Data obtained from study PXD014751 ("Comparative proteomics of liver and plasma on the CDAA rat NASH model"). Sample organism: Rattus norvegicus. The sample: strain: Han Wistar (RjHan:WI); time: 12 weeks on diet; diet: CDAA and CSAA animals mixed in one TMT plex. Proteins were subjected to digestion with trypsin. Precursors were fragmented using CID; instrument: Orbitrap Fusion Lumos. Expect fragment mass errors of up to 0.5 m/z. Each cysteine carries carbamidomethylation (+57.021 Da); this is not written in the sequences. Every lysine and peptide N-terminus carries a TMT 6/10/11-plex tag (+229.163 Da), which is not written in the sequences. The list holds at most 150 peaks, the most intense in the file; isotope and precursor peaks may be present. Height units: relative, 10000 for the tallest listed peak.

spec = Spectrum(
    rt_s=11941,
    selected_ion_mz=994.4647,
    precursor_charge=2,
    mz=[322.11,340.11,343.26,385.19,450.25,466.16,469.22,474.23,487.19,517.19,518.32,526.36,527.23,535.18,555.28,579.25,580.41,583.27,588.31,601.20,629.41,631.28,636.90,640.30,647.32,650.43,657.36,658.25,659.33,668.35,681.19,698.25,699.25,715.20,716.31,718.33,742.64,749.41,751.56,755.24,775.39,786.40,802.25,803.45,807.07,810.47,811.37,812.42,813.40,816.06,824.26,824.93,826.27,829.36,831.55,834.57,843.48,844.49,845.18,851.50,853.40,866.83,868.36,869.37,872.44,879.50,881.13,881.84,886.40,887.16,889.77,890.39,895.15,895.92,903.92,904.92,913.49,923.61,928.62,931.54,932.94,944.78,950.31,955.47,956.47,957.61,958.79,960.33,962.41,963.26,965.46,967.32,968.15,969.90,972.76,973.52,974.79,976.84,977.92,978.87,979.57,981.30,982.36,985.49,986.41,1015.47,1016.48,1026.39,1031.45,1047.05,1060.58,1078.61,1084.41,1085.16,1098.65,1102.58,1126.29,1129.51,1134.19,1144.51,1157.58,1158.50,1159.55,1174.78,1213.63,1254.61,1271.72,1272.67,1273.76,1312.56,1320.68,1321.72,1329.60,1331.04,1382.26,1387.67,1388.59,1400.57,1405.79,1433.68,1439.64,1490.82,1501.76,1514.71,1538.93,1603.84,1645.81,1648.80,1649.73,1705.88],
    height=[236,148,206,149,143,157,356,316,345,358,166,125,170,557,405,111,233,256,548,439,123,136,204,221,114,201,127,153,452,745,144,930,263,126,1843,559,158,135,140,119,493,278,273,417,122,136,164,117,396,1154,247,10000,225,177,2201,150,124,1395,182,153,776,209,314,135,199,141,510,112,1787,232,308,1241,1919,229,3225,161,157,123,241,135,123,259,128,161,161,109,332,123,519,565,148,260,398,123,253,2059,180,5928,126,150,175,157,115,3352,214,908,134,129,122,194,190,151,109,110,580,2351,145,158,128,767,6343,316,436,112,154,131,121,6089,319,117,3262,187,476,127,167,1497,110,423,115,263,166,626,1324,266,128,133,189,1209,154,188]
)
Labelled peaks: 322.11 y3-H2O, 343.26 b1, 469.22 y4-H2O, 474.23 b2, 487.19 y4, 583.27 y5-H2O, 588.31 b3, 601.20 y5, 659.33 b4, 698.25 y6-H2O, 716.31 y6, 844.49 b6, 868.36 y8-H2O, 886.40 y8, 973.52 b7, 985.49 p-H2O 2+, 1015.47 y9, 1016.48 y9 isotope, 1102.58 b8, 1144.51 y10, 1159.55 b9, 1272.67 b10 or y11, 1329.60 y12, 1387.67 b11, 1388.59 b11 isotope, 1400.57 y13, 1501.76 b12, 1514.71 y14, 1648.80 b13, 1649.73 b13 isotope
Sequences that fit:
1. IMNAGQEEGIDNFGTY: firm
Modified residues: only the fixed ones
Chemical formula: C83[13C]4H131N20[15N]O30S
Theoretical neutral mass: 1986.9196 Da
Precursor error: -2.4 ppm
Observed mass: 1986.915 Da